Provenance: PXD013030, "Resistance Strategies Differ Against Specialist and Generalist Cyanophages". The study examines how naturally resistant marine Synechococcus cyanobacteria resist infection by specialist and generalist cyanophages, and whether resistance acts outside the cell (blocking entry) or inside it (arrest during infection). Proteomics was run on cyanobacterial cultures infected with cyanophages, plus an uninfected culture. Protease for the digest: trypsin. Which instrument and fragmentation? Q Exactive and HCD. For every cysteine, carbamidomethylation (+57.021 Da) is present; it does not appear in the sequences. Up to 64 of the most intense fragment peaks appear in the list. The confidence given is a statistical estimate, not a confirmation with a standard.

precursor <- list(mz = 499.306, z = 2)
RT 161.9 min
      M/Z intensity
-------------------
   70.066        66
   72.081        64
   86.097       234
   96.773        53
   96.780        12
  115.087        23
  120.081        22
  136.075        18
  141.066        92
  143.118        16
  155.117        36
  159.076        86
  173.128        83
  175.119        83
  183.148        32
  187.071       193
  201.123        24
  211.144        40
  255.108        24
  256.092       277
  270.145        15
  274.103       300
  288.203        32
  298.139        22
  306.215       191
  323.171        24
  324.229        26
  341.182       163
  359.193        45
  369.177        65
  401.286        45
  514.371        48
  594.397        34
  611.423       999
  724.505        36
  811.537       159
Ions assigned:
175.119,y1 +R
288.203,y2 +L
401.286,y3 +L
514.371,y4 +L
611.423,y5 +P
306.215,y5++
724.505,y6 +L
274.103,b3 +SDA
594.397,y5-NH3
256.092,b3-H2O
369.177,b4-H2O
159.076,int DA-CO
183.148,int LP-CO
187.071,int DA
211.144,int LP
324.229,int LPL
70.066,immonium P
86.097,immonium L/I
Rank 1: SDALPLLLR - 0.95
Elemental formula: C45H80N12O13
Matched intensity: 76%
Neutral mass: 996.597 Da
Stretches of unproven order: S1-A3